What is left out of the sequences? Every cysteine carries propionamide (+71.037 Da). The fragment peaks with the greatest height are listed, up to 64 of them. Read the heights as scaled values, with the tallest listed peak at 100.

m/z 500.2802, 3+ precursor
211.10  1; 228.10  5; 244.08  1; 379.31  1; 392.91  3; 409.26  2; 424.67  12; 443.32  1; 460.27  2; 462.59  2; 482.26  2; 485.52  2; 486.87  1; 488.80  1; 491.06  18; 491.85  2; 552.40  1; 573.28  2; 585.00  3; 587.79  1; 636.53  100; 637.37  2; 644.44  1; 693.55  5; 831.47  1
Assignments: {"228.10": "b2", "424.67": "y7^2 or y12^3", "460.27": "y8^2", "491.06": "b5-18", "636.53": "y12^2", "693.55": "y13^2"}
Proposed sequence: INPALAAEEKPAFK, probability 0.99
Mods: none | Molecular formula: C69H111N17O20 | Theoretical neutral mass: 1497.8191 Da | Share of listed intensity explained: 83% | Bond coverage: 3 of 13 | Observed mass: 1497.819 Da | Residues whose order the peaks leave open: P3-A6, A7-K14

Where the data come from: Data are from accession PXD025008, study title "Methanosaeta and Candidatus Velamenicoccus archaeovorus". Recorded for this sample: run type: fraction series; organism: Methanosaeta and Candidatus Velamenicoccus archaeovorus (enrichment culture); material: cells; medium: methanogenic medium with limonene as carbon source; extract: 10 000 S pellet (10kS cells); fraction: gel slice 02. The proteins were cleaved with trypsin. The peptide ions were fragmented by CID; the mass spectrometer was LTQ Orbitrap Velos. Fragment m/z values are accurate only to about 0.5.